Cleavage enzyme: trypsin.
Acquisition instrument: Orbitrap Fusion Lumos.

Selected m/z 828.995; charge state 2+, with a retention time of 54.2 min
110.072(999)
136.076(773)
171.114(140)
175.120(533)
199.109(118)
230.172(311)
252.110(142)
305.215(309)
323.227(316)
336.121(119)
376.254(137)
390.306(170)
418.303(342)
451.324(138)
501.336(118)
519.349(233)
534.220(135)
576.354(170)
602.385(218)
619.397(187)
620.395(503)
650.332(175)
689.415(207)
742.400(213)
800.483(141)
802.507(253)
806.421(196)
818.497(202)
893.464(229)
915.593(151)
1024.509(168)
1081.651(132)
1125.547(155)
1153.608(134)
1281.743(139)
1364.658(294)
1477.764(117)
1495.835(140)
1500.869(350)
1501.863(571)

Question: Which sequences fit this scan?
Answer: [TMTpro]-AAELLLPAAAAWR (confidence 99%)

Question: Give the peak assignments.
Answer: 175.120 = y(1); 305.215 = whole tag; 376.254 = b(1); 689.415 = b(4); 742.400 = y(7); 802.507 = b(5); 915.593 = b(6); 1081.651 = y(10); 1281.743 = y(12)

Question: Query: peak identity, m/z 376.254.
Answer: m/z 376.254 is labelled b(1), which refers to the first residue (A), charge 1+.

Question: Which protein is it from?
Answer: Queuosine 5'-phosphate N-glycosylase/hydrolase (QNG1, G3X8U3), residues 31 to 43.

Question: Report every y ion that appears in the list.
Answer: y1, y7, y10 and y12.